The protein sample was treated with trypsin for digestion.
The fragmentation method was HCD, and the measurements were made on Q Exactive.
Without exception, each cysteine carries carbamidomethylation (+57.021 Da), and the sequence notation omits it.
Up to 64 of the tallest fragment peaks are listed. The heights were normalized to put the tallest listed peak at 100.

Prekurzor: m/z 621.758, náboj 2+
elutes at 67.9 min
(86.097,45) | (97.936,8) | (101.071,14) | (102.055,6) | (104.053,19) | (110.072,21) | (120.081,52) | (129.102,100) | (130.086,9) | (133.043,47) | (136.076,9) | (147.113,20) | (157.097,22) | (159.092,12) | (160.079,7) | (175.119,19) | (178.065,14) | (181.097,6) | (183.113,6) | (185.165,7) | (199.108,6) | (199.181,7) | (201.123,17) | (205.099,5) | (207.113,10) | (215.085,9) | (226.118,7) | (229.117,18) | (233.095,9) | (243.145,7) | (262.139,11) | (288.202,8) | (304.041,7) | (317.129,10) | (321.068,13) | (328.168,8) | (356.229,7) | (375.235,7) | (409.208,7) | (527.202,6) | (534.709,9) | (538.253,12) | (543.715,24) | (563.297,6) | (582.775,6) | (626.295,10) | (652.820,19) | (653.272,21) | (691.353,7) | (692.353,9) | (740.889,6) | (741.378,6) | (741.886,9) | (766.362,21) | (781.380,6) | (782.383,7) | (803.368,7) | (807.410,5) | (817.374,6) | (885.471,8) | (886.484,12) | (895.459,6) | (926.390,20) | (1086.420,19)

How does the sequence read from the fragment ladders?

Precursor record: m/z 621.758 | charge 2+ | neutral mass 1241.501 Da.

y series, read from the C-terminus, beginning at water plus a proton (19.018):
y1 147.113: +128.095 = K
y2 262.139: +115.026 = D
y3 409.208: +147.069 = F
y4 538.253: +129.045 = E
y5 653.272: +115.019 = D
y6 766.362: +113.090 = L/I
y7 926.390: +160.028 = C(+57.02)
y8 1086.420: +160.030 = C(+57.02)
From the end of the y ladder to the whole peptide (MH+): 156.09 = a gap that may be R, or G + V (this step gives no order)

b series (read from the N-terminus; start 1.007, a proton):
b? 157.097: +156.090 = a gap that may be R, or G + V (this step gives no order)
b? 317.129: +160.032 = C(+57.02)

So far the sequence reads {156.090}CCLDEFDK, with masses in place of the unread parts. Each L may be isoleucine.

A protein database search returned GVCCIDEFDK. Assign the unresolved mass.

GV weighs 156.090, for the gap of 156.090.
Its calculated mass is 1241.506 Da, and the precursor gives 1241.501.

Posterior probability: 0.99
Peak assignments: 86.097 = Imm-L/I, 102.055 = Imm-E, 120.081 = Imm-F, 129.102 = a2, 130.086 = y1-17, 133.043 = Imm-C(cam), 147.113 = y1, 157.097 = b2, 201.123 = int ID-28, 229.117 = int ID, 262.139 = y2, 317.129 = b3, 321.068 = int CC, 409.208 = y3, 534.709 = y8-18^2, 538.253 = y4, 543.715 = y8^2, 653.272 = y5, 766.362 = y6, 926.390 = y7, 1086.420 = y8